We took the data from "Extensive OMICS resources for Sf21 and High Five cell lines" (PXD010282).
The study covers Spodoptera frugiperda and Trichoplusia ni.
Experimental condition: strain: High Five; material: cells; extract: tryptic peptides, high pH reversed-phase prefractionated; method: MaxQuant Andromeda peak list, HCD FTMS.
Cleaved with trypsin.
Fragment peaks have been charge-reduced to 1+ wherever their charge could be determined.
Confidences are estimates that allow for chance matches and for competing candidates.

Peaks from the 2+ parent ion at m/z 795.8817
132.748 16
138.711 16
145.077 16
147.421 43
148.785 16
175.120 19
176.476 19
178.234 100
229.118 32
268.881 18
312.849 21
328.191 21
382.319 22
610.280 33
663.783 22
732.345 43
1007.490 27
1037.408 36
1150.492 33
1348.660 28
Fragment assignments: 175.120 -> y1 | 229.118 -> b2 | 1037.408 -> y8 | 1150.492 -> y9
Possible sequences: {"EVVLLDC(cam)ESWGQR": "90%"}
Theoretical neutral mass: 1589.7508 Da | Matched intensity: 21% | Backbone bonds with an ion: 4 of 12 | Observed mass: 1589.749 Da